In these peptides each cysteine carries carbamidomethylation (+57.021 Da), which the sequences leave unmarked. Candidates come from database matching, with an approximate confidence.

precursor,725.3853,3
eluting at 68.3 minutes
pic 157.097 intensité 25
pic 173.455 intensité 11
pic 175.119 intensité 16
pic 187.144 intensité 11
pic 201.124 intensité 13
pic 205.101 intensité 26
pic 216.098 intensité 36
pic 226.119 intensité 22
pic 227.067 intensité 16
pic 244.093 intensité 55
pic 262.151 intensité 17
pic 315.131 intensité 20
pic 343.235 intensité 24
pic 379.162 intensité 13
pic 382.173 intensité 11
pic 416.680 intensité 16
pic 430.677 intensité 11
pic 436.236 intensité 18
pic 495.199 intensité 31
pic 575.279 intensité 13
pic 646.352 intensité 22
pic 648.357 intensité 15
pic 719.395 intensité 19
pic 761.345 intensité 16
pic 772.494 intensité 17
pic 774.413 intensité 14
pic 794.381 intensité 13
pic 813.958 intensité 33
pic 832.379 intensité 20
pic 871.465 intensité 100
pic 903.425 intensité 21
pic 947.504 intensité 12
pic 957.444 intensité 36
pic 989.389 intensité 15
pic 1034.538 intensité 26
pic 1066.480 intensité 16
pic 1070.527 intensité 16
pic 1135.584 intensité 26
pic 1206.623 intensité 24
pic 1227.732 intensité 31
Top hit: TMDSIPGASSPASSITVTKPVK
Estimated confidence: tentative, 60%
Alternatives: something else (tentative, 40%)
Marked peaks: 205.101 a2; 343.235 y3; 772.494 y7; 813.958 y17²⁺; 1227.732 y12
Probable co-eluting peptide: DQATSDLATEASLK, charge 2, m/z 725.36; its peaks: 244.093 b2; 315.131 b3; 648.357 y6; 719.395 y7; 947.504 y9; 1034.538 y10; 1135.584 y11; 1206.623 y12

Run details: Sample from Fusobacterium nucleatum subsp. nucleatum ATCC 23726. Sample conditions: strain: ATCC 23726; material: cells; genome: NZ_CP028109.1. Protein digestion was performed with trypsin. Instrument and fragmentation method: Orbitrap Fusion, HCD.